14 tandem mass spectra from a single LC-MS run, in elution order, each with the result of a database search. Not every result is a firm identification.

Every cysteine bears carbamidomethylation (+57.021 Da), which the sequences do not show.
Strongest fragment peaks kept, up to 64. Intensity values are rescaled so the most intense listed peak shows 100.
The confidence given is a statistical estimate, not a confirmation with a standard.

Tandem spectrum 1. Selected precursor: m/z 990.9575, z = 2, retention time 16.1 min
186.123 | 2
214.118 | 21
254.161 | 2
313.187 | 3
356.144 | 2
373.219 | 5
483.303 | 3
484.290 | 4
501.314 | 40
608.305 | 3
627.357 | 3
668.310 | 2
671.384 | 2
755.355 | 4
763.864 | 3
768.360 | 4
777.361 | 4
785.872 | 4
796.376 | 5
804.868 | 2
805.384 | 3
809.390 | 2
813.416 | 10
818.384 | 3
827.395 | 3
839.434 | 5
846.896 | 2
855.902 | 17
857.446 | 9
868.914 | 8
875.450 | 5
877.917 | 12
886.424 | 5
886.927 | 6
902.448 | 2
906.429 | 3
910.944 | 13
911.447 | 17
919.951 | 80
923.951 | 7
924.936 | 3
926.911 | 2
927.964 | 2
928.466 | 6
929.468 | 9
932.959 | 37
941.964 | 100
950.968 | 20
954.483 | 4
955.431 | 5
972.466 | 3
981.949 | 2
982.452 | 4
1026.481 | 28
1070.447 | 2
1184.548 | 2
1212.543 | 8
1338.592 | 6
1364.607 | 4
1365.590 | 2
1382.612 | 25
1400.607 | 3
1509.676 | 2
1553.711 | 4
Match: VNVPEESRN[Deamidated]GETS[Phospho]PRTK - probable
Annotation: 186.123 -> a2 | 214.118 -> b2 | 254.161 -> int. PR | 313.187 -> b3 | 356.144 -> int. PEE | 483.303 -> y4-18 | 484.290 -> y4-17 | 501.314 -> y4 | 608.305 -> y11-98^2 | 668.310 -> y5 | 671.384 -> y6-98 | 755.355 -> b7 | 785.872 -> y14-98^2 | 818.384 -> b15-98^2 | 857.446 -> y8-98 | 868.914 -> b16-98^2 | 911.447 -> b8 | 941.964 -> precursor-98^2 | 972.466 -> y9-98 | 981.949 -> precursor-18^2 | 982.452 -> precursor-18^2 isotope | 1026.481 -> b9 | 1070.447 -> y9 | 1184.548 -> a11 | 1212.543 -> b11 | 1382.612 -> b13-98

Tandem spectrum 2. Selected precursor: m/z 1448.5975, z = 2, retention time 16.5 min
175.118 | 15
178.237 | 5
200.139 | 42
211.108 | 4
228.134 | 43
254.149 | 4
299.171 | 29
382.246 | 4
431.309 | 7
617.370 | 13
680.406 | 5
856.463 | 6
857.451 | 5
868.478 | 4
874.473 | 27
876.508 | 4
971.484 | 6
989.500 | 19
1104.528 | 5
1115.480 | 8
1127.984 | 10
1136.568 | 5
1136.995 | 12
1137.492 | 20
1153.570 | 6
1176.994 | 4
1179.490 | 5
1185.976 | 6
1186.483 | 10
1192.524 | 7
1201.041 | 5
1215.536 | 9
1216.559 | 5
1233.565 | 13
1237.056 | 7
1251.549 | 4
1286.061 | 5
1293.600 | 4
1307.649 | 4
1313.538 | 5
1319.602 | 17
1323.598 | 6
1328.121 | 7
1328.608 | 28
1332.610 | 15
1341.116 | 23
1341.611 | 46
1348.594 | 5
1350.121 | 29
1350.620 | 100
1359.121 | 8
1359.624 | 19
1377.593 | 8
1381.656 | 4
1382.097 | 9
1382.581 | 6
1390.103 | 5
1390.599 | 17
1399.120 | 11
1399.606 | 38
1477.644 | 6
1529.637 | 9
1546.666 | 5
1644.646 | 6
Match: NLAKPGVTSTS[Phospho]DS[Phospho]EDEDDQEGEKKR with an M+1 precursor - uncertain; or NLAKPGVTST[Phospho]SDS[Phospho]EDEDDQEGEKKR with an M+1 precursor - outside chance; or NLAKPGVTS[Phospho]TSDS[Phospho]EDEDDQEGEKKR with an M+1 precursor - outside chance; or NLAKPGVT[Phospho]STSDS[Phospho]EDEDDQEGEKKR with an M+1 precursor - outside chance
Localization is not certain.
Annotation for the leading candidate: 175.118 -> y1 | 200.139 -> a2 | 211.108 -> b2-17 | 228.134 -> b2 | 254.149 -> int. PGV | 299.171 -> b3 | 382.246 -> int. KPGV | 431.309 -> y3 | 617.370 -> y5 | 680.406 -> b7 | 856.463 -> y7-18 | 857.451 -> y7-17 | 868.478 -> b9 | 874.473 -> y7 | 971.484 -> y8-18 | 989.500 -> y8 | 1104.528 -> y9 | 1153.570 -> b12-98 | 1185.976 -> y21-98^2 | 1186.483 -> y21-98^2 isotope | 1216.559 -> y10-17 | 1233.565 -> y10 | 1251.549 -> b12 | 1348.594 -> y11 | 1382.581 -> y24-17^2 | 1399.120 -> precursor-98^2 | 1477.644 -> y12 | 1546.666 -> y13-98 | 1644.646 -> y13

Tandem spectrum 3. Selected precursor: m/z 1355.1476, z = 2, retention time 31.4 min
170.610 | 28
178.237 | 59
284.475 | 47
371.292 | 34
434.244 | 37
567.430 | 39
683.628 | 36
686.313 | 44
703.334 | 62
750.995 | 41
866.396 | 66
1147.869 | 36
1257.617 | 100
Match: unassigned

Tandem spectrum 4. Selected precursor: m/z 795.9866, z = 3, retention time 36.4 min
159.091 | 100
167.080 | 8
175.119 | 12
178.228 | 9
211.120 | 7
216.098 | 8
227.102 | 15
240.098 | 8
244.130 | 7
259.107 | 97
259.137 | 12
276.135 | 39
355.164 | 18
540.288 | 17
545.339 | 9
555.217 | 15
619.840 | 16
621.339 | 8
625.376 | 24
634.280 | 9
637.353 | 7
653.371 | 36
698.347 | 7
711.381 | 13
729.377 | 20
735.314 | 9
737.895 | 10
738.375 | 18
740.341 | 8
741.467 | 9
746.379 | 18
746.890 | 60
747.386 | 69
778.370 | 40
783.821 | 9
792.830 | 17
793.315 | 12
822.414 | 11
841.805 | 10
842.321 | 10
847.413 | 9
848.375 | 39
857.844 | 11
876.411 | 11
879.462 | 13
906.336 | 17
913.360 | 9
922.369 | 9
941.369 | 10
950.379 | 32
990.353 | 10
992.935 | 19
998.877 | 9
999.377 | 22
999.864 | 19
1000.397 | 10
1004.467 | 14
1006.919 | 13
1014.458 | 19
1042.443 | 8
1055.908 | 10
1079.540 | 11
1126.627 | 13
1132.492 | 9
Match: SQHS[Phospho]N[Deamidated]HRPSPDQDDEEGIWA - uncertain
Annotation: 159.091 -> W immonium | 216.098 -> b2 | 276.135 -> y2 | 735.314 -> b13-98^2 | 792.830 -> b14-98^2 | 906.336 -> b15^2 | 950.379 -> b17-98^2 | 990.353 -> b17-18^2 | 999.377 -> b17^2 | 1006.919 -> b18-98^2 | 1014.458 -> b9-98 | 1055.908 -> b18^2

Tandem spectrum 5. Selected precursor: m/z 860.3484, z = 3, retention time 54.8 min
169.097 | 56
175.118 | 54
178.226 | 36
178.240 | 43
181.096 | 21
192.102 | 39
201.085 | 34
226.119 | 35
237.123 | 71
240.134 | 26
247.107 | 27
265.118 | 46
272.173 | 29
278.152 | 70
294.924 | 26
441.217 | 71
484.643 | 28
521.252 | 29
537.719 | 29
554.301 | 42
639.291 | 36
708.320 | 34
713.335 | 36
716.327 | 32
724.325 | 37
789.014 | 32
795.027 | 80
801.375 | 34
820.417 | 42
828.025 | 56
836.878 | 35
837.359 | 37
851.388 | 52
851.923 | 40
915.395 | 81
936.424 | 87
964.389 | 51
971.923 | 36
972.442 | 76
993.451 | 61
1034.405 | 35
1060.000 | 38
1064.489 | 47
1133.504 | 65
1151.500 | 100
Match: YTMSRS[Phospho]LDGAS[Phospho]VSEN[Deamidated]HEIYMK - probable
Annotation: 237.123 -> a2 | 247.107 -> b2-18 | 265.118 -> b2 | 278.152 -> y2 | 441.217 -> y3 | 554.301 -> y4 | 639.291 -> b5 | 708.320 -> b6-98 | 724.325 -> y13-98^2 | 820.417 -> y6 | 936.424 -> b8-98 | 964.389 -> b17-98^2 | 993.451 -> b9-98 | 1034.405 -> b8 | 1064.489 -> y8 | 1133.504 -> y9-18 | 1151.500 -> y9

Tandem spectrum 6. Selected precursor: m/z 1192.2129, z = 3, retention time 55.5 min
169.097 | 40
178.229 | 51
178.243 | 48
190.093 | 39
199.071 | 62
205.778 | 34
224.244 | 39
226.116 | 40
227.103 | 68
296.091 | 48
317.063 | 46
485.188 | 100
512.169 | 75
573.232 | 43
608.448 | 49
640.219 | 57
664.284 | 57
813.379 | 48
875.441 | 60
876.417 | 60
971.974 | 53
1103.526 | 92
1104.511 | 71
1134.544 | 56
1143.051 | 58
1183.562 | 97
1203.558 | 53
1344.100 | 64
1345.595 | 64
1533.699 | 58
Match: LSSVSSHDSGFVSQDPTYSKPPS[Phospho]PMPSDITSQK with an M+1 precursor - uncertain; or LSSVSSHDSGFVSQDPTYS[Phospho]KPPSPMPSDITSQK with an M+1 precursor - outside chance; or LSSVSSHDSGFVSQDPT[Phospho]YSKPPSPMPSDITSQK with an M+1 precursor - outside chance
Localization is not certain.
Annotation for the leading candidate: 813.379 -> b8 | 875.441 -> y8 | 971.974 -> y18-98^2 | 1103.526 -> y10 | 1104.511 -> b11 | 1203.558 -> b12 | 1533.699 -> b15

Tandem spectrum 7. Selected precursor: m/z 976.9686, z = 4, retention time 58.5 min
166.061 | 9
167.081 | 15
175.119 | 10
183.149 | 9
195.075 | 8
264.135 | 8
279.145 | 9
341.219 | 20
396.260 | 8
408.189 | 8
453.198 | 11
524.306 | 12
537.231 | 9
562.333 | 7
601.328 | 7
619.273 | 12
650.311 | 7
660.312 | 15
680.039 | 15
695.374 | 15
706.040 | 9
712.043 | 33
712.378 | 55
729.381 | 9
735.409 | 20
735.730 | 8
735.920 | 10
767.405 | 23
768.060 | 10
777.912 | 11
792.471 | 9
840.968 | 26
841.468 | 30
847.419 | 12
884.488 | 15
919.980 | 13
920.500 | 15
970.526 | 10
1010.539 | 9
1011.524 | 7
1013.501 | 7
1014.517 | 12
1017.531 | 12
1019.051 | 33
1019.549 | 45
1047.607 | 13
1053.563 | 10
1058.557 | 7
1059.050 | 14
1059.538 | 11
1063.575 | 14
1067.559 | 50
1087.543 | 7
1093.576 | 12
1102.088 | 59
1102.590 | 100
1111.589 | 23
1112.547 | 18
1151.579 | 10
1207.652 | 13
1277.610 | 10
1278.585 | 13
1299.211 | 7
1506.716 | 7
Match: IAKT[Phospho]PS[Phospho]PPEEPSPLPS[Phospho]PTASPNHTLAPASPAPVRPR - favoured; or IAKT[Phospho]PSPPEEPS[Phospho]PLPS[Phospho]PTASPNHTLAPASPAPVRPR - outside chance
Localization is not certain.
Annotation for the leading candidate: 175.119 -> y1 | 396.260 -> b4-98 | 453.198 -> int. PPEE | 524.306 -> y10^2 | 660.312 -> b6-98 | 840.968 -> y16^2 | 841.468 -> y16^2 isotope | 884.488 -> y17^2 | 970.526 -> y19^2 | 1010.539 -> y20-17^2 | 1019.051 -> y20^2 | 1019.549 -> y20^2 isotope | 1047.607 -> y10 | 1053.563 -> y21-98^2 | 1102.088 -> y22-98^2 | 1102.590 -> y22-98^2 isotope | 1299.211 -> y26-98^2 | 1506.716 -> b14-98

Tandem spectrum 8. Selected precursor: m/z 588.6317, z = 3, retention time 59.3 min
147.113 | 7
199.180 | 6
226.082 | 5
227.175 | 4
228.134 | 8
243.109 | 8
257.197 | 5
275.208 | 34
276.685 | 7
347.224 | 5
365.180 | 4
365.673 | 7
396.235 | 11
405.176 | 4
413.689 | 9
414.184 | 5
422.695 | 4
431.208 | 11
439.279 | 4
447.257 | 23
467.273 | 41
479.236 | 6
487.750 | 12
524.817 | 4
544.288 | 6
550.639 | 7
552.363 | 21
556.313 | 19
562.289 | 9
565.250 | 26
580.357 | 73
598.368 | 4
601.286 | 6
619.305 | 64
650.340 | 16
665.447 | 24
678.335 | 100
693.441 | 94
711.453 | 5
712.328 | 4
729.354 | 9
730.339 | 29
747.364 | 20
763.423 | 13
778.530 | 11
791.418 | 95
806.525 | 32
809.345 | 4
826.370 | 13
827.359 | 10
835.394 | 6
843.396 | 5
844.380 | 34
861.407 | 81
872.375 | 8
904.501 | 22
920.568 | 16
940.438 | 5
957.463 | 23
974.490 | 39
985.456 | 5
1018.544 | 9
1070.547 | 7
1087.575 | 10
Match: unidentified

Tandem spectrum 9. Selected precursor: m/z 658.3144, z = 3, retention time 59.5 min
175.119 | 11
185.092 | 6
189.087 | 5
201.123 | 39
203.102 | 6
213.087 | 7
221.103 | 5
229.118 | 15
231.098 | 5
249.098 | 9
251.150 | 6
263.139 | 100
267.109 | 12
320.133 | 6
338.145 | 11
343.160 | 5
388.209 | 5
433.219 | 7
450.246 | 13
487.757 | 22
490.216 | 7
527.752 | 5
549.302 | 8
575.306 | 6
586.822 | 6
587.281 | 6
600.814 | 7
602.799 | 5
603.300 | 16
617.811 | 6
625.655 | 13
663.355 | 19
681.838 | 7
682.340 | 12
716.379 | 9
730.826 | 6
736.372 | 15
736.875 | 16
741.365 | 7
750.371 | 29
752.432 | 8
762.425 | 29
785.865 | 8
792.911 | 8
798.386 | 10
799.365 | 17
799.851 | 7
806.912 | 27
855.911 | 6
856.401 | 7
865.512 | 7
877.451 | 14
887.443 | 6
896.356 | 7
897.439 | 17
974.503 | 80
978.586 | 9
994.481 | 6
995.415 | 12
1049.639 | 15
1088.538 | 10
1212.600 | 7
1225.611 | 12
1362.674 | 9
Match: TES[Phospho]PRTSGVLSQHHLPF - uncertain; or TESPRTS[Phospho]GVLSQHHLPF - outside chance; or TESPRT[Phospho]SGVLSQHHLPF - outside chance
Localization is not certain.
Annotation for the leading candidate: 203.102 -> a2 | 213.087 -> b2-18 | 231.098 -> b2 | 263.139 -> y2 | 388.209 -> int. HHL | 433.219 -> y7^2 | 490.216 -> int. SQHH | 602.799 -> y11-17^2 | 625.655 -> precursor-98^3 | 681.838 -> b13-98^2 | 730.826 -> b13^2 | 741.365 -> b7-98 | 750.371 -> b14-98^2 | 798.386 -> b8-98 | 799.365 -> b14^2 | 806.912 -> b15-98^2 | 855.911 -> b15^2 | 887.443 -> y16-98^2 | 896.356 -> b8 | 897.439 -> b9-98 | 995.415 -> b9 | 1225.611 -> b12-98 | 1362.674 -> b13-98

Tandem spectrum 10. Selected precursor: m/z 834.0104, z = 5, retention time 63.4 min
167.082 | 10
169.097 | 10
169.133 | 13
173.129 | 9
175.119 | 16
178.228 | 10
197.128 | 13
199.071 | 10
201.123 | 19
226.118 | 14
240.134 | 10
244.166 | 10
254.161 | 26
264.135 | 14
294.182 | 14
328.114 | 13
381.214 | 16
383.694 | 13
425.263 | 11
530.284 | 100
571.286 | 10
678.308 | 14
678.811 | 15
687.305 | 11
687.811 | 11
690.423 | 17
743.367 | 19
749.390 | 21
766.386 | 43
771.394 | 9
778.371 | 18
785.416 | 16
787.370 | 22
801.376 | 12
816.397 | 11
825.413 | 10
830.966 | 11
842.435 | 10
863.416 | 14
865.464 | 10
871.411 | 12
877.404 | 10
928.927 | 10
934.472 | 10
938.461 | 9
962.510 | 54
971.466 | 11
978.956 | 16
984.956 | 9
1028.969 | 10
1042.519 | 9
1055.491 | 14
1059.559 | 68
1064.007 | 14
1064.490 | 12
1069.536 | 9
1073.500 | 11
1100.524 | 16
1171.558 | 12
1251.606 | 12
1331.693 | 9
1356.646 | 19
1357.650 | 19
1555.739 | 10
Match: RPHHSQPASACGSLSPASQTS[Phospho]PPSPPPPLVPPVPEDLHR with an M+1 precursor - uncertain; or RPHHSQPASACGSLSPASQTSPPS[Phospho]PPPPLVPPVPEDLHR with an M+1 precursor - outside chance; or RPHHSQPASACGSLSPASQT[Phospho]SPPSPPPPLVPPVPEDLHR with an M+1 precursor - outside chance
Localization is not certain.
Annotation for the leading candidate: 169.097 -> int. PA | 169.133 -> int. VP-28 | 173.129 -> int. SL-28 | 175.119 -> y1 | 197.128 -> int. VP | 201.123 -> int. SL | 226.118 -> int. QP | 254.161 -> b2 | 294.182 -> int. VPP | 383.694 -> y6^2 | 425.263 -> y3 | 530.284 -> y9^2 | 678.308 -> b13-18^2 | 678.811 -> b13-18^2 isotope | 687.305 -> b13^2 | 687.811 -> b13^2 isotope | 743.367 -> b6 | 766.386 -> y6 | 778.371 -> b15-18^2 | 787.370 -> b15^2 | 865.464 -> y7 | 871.411 -> b17^2 | 962.510 -> y8 | 978.956 -> b19^2 | 1042.519 -> y9-17 | 1059.559 -> y9 | 1064.007 -> b21-98^2 | 1069.536 -> b10 | 1555.739 -> b15-18

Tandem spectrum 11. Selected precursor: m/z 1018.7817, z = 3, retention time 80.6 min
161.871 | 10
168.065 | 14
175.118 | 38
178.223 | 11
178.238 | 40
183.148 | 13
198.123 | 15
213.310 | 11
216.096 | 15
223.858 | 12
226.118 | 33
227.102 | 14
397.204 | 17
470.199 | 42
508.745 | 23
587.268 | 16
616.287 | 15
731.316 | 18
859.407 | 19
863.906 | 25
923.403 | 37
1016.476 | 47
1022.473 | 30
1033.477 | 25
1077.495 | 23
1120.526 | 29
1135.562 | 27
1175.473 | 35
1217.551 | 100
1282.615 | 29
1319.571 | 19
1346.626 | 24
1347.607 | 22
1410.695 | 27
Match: AIGSGESETPPST[Phospho]PTSQEPSSSGGFEFFR with an M+1 precursor - outside chance; or AIGSGESET[Phospho]PPSTPTSQEPSSSGGFEFFR with an M+1 precursor - outside chance; or AIGSGESETPPSTPTS[Phospho]QEPSSSGGFEFFR with an M+1 precursor - outside chance; or AIGSGESETPPS[Phospho]TPTSQEPSSSGGFEFFR with an M+1 precursor - outside chance
Localization is not certain.
Annotation for the leading candidate: 175.118 -> y1 | 731.316 -> b8 | 859.407 -> y7 | 1033.477 -> y9 | 1120.526 -> y10 | 1217.551 -> y11 | 1346.626 -> y12

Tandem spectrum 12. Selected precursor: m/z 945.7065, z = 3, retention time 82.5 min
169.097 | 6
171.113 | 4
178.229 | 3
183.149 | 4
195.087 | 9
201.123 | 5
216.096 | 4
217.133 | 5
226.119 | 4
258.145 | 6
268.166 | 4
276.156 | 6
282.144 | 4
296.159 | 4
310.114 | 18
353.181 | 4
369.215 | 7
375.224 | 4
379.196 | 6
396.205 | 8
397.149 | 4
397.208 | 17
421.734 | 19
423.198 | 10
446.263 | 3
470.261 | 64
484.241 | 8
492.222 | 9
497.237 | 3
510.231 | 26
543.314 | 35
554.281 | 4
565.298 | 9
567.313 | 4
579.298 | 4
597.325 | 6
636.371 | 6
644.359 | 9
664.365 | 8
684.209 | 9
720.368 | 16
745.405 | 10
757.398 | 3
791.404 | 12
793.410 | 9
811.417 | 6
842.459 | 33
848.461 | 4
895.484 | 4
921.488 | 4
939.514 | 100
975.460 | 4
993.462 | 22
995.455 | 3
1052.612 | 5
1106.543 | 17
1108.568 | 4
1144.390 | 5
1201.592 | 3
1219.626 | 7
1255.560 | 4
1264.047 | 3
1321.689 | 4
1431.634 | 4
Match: no confident match

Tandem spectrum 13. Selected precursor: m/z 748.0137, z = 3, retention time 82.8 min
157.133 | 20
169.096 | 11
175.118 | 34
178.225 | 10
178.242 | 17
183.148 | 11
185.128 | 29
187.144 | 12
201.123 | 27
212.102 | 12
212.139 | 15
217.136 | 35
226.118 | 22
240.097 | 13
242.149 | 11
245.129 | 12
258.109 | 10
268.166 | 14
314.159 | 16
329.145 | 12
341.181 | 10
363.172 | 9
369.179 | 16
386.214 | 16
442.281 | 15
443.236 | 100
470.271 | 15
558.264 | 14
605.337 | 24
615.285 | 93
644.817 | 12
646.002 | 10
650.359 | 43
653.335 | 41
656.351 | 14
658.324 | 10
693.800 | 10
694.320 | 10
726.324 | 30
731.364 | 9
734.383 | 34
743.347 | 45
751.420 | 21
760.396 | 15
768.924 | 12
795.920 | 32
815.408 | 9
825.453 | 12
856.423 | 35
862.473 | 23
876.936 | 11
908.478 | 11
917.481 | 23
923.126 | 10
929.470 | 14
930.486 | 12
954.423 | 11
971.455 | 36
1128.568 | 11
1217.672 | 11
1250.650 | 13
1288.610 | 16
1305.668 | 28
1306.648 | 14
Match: MLSVN[Deamidated]KSVS[Phospho]MLDLQGDGPGGR - probable
Annotation: 175.118 -> y1 | 201.123 -> int. LS | 212.102 -> int. GPG | 217.136 -> a2 | 242.149 -> int. LQ | 245.129 -> b2 | 314.159 -> b3-18 | 363.172 -> y8-18^2 | 386.214 -> y4 | 443.236 -> y5 | 558.264 -> y6 | 615.285 -> y7 | 644.817 -> b12-98^2 | 656.351 -> b6-18 | 693.800 -> b12^2 | 726.324 -> y8-17 | 743.347 -> y8 | 856.423 -> y9 | 929.470 -> b9-98 | 954.423 -> y10-17 | 971.455 -> y10 | 1288.610 -> b12-98

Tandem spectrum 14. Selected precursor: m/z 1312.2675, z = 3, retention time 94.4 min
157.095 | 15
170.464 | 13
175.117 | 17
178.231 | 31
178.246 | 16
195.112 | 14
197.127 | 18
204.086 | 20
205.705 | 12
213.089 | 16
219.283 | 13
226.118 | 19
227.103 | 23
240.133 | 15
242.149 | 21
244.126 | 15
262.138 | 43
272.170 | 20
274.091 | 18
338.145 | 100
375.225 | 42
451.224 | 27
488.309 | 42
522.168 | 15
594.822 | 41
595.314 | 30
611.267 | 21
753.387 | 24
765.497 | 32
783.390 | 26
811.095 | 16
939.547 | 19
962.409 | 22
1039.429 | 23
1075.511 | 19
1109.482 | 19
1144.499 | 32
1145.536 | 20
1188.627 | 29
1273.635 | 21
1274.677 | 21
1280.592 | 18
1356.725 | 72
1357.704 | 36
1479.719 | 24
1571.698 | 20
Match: AEHICTYSLS[Phospho]PSELPVASVEKDSPES[Phospho]PFEVIIDK with an M+1 precursor - outside chance; or AEHICTYSLS[Phospho]PSELPVASVEKDS[Phospho]PESPFEVIIDK with an M+1 precursor - outside chance; or AEHICTYSLSPSELPVASVEKDS[Phospho]PES[Phospho]PFEVIIDK with an M+1 precursor - outside chance
Localization is not certain.
Annotation for the leading candidate: 226.118 -> b4^2 | 244.126 -> y2-18 | 262.138 -> y2 | 338.145 -> b3 | 375.225 -> y3 | 451.224 -> b4 | 488.309 -> y4 | 611.267 -> b5 | 962.409 -> b8 | 1144.499 -> b10-98

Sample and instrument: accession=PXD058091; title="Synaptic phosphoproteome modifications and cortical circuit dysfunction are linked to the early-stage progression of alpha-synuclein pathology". Sample organism: Mus musculus. Sample conditions: strain: C57; material: sensorimotor cortex homogenate; treatment: alpha-synuclein preformed fibrils; time: 3 months post-injection; extract: phosphopeptide enrichment (PolyMAC). Enzymatic digestion was performed using trypsin. The measurements used Orbitrap Fusion Lumos as the mass spectrometer and HCD for fragmentation.